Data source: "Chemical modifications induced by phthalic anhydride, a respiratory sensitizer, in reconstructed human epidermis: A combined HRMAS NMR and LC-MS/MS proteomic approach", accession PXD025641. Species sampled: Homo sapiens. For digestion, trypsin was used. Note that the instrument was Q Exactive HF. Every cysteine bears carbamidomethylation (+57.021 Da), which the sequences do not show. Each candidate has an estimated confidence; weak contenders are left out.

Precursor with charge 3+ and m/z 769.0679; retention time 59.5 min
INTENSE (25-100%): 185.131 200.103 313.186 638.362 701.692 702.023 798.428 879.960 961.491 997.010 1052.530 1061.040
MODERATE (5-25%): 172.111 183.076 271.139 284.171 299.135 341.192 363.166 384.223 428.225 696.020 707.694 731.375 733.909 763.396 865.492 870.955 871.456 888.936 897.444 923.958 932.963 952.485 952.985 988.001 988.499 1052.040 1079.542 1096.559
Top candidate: LAQAYYESTRKENLPISGHK
Certainty: 99%
Mods: none | Molecular formula: C102H161N29O32 | Monoisotopic mass: 2304.1862 Da | Mass error: -1.9 ppm | Protein's organism: Homo sapiens | Order taken from the database: S8-E12, N13-L14, P15-I16, H19-K20
Explained peaks:
997.010	y17^2+
961.491	y16^2+
879.960	y15^2+
313.186	b3
1061.040	y18^2+
185.131	b2
638.362	y6
200.103	int(AQ)
798.428	y14^2+
1052.530	y18-NH3^2+
1096.559	y19^2+
384.223	b4
733.909	y13^2+
988.499	y17-NH3^2+
428.225	y4
988.001	y17-H2O^2+
952.985	y16-NH3^2+
271.139	int(AQA)
707.694	y18^3+
731.375	y19^3+
284.171	y2
952.485	y16-H2O^2+
871.456	y15-H2O^2+ isotope
763.396	p-NH3^3+
865.492	y8
1052.040	y18-H2O^2+
870.955	y15-H2O^2+
341.192	y3
363.166	int(QAY)